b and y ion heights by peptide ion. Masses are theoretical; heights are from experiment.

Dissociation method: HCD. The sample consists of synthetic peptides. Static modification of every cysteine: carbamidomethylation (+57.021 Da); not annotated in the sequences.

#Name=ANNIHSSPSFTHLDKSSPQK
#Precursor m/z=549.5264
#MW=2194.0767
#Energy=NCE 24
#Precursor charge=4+
147.113 <37> y1,
186.087 <223> b2,
273.648 <7> y5^2+,
275.640 <19> b5^2+,
300.130 <54> b3,
319.156 <18> b6^2+,
337.695 <14> y6^2+,
347.189 <9> y9^3+,
362.672 <81> b7^2+,
372.224 <38> y3,
380.872 <24> y10^3+,
395.209 <6> y7^2+,
411.199 <14> b8^2+,
413.214 <19> b4,
429.895 <24> y11^3+,
451.751 <32> y8^2+,
454.715 <19> b9^2+,
459.256 <16> y4,
469.565 <6> b13^3+,
491.256 <659> y13^3+,
520.280 <62> y9^2+,
546.288 <46> y5,
549.278 <248> y15^3+,
550.273 <847> b5,
570.804 <103> y10^2+,
578.773 <10> b11^2+,
594.964 <241> y16^3+,
632.659 <177> y17^3+,
637.305 <16> b6,
644.338 <208> y11^2+,
647.302 <10> b12^2+,
670.673 <999> y18^3+,
674.383 <20> y6,
683.664 <14> b19^3+,
687.854 <193> y12^2+,
708.687 <848> y19^3+,
724.337 <86> b7,
736.381 <519> y13^2+,
761.358 <13> b14^2+,
779.897 <55> y14^2+,
789.410 <33> y7,
823.413 <117> y15^2+,
825.405 <10> b15^2+,
891.942 <66> y16^2+,
902.494 <17> y8,
908.422 <7> b9

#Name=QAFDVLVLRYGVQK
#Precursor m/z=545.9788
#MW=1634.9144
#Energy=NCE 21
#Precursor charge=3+
147.113 <18> y1,
200.103 <86> b2,
347.171 <16> b3,
375.716 <41> y6^2+,
431.261 <17> y4,
432.259 <156> y7^2+,
462.198 <5> b4,
481.793 <345> y8^2+,
538.335 <999> y9^2+,
587.869 <447> y10^2+,
594.325 <31> y5,
645.382 <725> y11^2+,
718.917 <585> y12^2+,
754.435 <110> y13^2+,
863.510 <6> y7,
962.578 <6> y8

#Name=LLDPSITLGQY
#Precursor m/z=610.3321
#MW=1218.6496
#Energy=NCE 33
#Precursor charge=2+
182.081 <999> y1,
227.175 <383> b2,
310.140 <210> y2,
342.202 <462> b3,
367.161 <262> y3,
439.255 <27> b4,
480.245 <70> y4,
526.287 <247> b5,
581.293 <284> y5,
639.371 <384> b6,
694.377 <23> y6,
740.419 <452> b7,
853.503 <122> b8,
878.462 <134> y8,
910.524 <77> b9,
1038.583 <67> b10

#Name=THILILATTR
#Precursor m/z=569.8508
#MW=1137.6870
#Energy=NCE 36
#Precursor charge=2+
175.119 <130> y1,
239.114 <999> b2,
276.167 <19> y2,
346.229 <15> b6^2+,
352.198 <398> b3,
377.214 <23> y3,
448.251 <83> y4,
465.282 <73> b4,
519.327 <37> y9^2+,
561.336 <179> y5,
578.366 <20> b5,
674.420 <269> y6,
691.450 <7> b6,
787.504 <743> y7,
900.588 <717> y8

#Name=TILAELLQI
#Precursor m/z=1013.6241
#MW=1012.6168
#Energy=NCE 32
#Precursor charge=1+
215.139 <731> b2,
328.223 <388> b3,
528.303 <999> b5,
641.387 <657> b6

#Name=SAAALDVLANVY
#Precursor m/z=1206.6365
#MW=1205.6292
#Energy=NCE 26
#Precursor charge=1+
182.081 <8> y1,
230.114 <14> b3,
301.151 <46> b4,
395.193 <9> y3,
414.235 <93> b5,
529.262 <208> b6,
579.314 <38> y5,
628.330 <518> b7,
678.382 <26> y6,
741.414 <341> b8,
793.409 <19> y7,
812.451 <328> b9,
906.493 <10> y8,
926.494 <272> b10,
1025.563 <999> b11

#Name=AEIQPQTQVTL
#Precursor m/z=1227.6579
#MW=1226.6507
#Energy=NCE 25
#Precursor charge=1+
201.087 <9> b2,
314.171 <16> b3,
442.230 <47> b4,
539.282 <12> b5,
561.324 <16> y5,
667.341 <75> b6,
768.389 <157> b7,
786.436 <999> y7,
896.447 <222> b8,
914.494 <80> y8,
995.516 <485> b9,
1027.578 <23> y9,
1096.563 <135> b10

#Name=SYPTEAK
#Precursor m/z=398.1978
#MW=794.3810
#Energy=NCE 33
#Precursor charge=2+
147.113 <166> y1,
218.150 <351> y2,
251.103 <134> b2,
273.150 <419> y5^2+,
347.193 <179> y3,
448.240 <385> y4,
545.293 <999> y5

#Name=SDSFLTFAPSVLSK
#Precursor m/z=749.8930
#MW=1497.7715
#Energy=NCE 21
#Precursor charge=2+
147.113 <28> y1,
203.066 <44> b2,
234.145 <98> y2,
290.098 <113> b3,
347.229 <99> y3,
437.167 <197> b4,
446.297 <12> y4,
475.271 <7> y9^2+,
531.813 <24> y10^2+,
533.329 <12> y5,
550.251 <372> b5,
605.348 <32> y11^2+,
630.382 <609> y6,
648.864 <42> y12^2+,
651.298 <238> b6,
701.419 <619> y7,
706.377 <2> y13^2+,
798.367 <107> b7,
848.488 <696> y8,
869.404 <153> b8,
949.535 <999> y9,
966.457 <5> b9,
1053.489 <3> b10,
1062.619 <310> y10,
1152.557 <14> b11,
1209.688 <39> y11,
1265.641 <22> b12,
1296.720 <15> y12,
1352.673 <9> b13

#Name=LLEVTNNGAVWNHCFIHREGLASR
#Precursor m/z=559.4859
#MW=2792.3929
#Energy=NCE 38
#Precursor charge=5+
175.119 <354> y1,
227.175 <805> b2,
262.151 <36> y2,
333.188 <117> y3,
356.218 <458> b3,
394.722 <92> y7^2+,
463.252 <310> y8^2+,
494.918 <507> y12^3+,
503.294 <218> y5,
519.794 <225> y9^2+,
532.932 <289> y13^3+,
556.334 <44> b5,
593.328 <503> y10^2+,
594.958 <448> y14^3+,
627.981 <371> y15^3+,
632.336 <193> y6,
651.660 <86> y16^3+,
670.377 <53> b6,
670.667 <141> y17^3+,
673.343 <947> y11^2+,
741.873 <926> y12^2+,
798.894 <999> y13^2+,
841.441 <52> b8,
891.934 <931> y14^2+,
941.468 <242> y15^2+,
976.987 <85> y16^2+,
1005.497 <73> y17^2+,
1062.519 <54> y18^2+

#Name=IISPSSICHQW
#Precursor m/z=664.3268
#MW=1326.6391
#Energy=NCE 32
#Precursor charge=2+
205.097 <220> y1,
227.175 <697> b2,
314.207 <225> b3,
470.215 <401> y3,
507.727 <449> y8^2+,
551.243 <214> y9^2+,
630.245 <383> y4,
830.361 <246> y6,
917.393 <338> y7,
1014.446 <580> y8,
1101.478 <999> y9

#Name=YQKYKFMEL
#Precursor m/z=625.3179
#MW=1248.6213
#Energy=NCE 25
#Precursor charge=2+
132.102 <98> y1,
261.145 <127> y2,
292.129 <738> b2,
479.757 <89> y7^2+,
543.786 <204> y8^2+,
559.771 <626> b8^2+,
583.287 <117> b4,
667.348 <115> y5,
711.382 <72> b5,
830.412 <425> y6,
858.451 <108> b6,
958.507 <999> y7,
989.491 <251> b7,
1118.534 <93> b8

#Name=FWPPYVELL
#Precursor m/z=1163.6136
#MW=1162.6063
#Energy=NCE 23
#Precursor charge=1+
334.155 <22> b2,
431.208 <15> b3,
691.324 <15> b5,
733.413 <11> y6,
790.392 <80> b6,
830.466 <999> y7,
919.435 <60> b7,
1016.545 <10> y8,
1032.519 <128> b8